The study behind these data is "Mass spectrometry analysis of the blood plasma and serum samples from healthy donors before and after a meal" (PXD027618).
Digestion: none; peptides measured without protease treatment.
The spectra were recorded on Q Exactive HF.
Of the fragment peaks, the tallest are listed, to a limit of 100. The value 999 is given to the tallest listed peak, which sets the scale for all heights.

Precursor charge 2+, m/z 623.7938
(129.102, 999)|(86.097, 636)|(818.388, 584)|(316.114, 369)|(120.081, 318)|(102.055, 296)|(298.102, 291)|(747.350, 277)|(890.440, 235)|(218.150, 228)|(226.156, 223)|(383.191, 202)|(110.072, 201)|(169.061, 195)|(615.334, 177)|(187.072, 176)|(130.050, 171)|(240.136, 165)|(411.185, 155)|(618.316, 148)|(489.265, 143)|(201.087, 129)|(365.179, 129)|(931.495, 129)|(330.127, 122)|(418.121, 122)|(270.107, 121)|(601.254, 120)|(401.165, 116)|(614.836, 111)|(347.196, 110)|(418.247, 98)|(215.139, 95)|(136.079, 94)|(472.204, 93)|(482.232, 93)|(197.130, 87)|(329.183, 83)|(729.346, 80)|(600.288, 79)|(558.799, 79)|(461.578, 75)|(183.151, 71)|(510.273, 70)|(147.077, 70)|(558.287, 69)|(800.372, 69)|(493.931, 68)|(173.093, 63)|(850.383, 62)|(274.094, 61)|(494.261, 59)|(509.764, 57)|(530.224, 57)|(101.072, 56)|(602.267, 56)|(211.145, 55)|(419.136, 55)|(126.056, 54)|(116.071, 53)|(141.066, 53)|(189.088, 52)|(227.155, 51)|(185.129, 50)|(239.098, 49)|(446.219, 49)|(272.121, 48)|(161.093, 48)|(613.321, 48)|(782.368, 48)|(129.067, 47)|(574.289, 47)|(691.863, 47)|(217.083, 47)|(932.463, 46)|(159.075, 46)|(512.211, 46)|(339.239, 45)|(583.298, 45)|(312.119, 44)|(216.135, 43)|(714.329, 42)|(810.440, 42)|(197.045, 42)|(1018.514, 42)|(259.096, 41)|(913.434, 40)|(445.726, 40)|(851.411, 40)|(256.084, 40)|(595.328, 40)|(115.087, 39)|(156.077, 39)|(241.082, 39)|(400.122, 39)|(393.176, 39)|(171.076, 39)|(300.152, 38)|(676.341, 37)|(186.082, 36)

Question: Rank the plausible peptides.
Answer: EGEIAEEAAEKA
Confidence in the match: very strong, 99%

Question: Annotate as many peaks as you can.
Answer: imm. L/I = 86.097, a(1) = 102.055, a(2) = 159.075, b(2)-H2O = 169.061, b(2) = 187.072, y(2) = 218.150, b(3)-H2O = 298.102, int(AEE-H2O) = 312.119, b(3) = 316.114, y(3)-H2O = 329.183, int(AEE) = 330.127, y(3) = 347.196, y(7)-H2O++ = 365.179, int(AEEA) = 401.165, b(4)-H2O = 411.185, b(5)-H2O = 482.232, y(5) = 489.265, y(6)-H2O = 600.288, y(6) = 618.316, y(7)-H2O = 729.346, y(7) = 747.350, y(8)-H2O = 800.372, y(8) = 818.388

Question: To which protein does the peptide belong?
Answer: Caveolae-associated protein 2 (CAVIN2, O95810), residues 348 to 359.

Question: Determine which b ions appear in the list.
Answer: b2 and b3.

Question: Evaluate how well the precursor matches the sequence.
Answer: Error in ppm: +0.5 (calculated m/z 623.7935).

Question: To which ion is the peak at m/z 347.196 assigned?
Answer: It is y(3) at m/z 347.196: the last 3 residues (EKA), charge 1+.